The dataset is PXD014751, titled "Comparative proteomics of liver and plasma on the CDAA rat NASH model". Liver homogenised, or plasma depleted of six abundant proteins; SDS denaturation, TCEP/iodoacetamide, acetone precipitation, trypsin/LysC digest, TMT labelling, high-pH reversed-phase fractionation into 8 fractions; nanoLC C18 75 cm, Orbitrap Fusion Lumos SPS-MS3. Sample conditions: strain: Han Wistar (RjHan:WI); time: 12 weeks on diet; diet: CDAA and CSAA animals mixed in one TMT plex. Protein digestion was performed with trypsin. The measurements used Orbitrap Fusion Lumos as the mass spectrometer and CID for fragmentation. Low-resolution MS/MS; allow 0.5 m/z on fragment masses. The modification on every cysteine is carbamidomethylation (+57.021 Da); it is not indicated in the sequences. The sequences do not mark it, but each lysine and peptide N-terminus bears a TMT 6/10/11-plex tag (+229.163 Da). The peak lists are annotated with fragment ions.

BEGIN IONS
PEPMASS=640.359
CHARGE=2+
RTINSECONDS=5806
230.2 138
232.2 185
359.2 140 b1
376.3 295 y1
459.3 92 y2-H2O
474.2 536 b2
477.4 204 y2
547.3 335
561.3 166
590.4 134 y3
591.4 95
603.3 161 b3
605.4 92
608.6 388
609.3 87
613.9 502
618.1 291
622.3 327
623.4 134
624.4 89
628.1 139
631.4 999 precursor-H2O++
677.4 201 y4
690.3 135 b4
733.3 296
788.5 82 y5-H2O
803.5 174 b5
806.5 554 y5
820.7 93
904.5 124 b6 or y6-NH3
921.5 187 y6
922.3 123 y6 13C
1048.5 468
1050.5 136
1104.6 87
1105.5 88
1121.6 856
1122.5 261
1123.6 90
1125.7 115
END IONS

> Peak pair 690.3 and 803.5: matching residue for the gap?
The step is 113.2; leucine or isoleucine (L/I) has residue mass 113.1 and matches it.

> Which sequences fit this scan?
EDESLTK
Posterior probability: 0.99

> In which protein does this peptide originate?
Rap2 interacting protein x, isoform CRA_c (Ripx, A6KKI6), residues 198 to 204; it is shared, with other genes numbering 1.

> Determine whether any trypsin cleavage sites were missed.
The peptide contains none.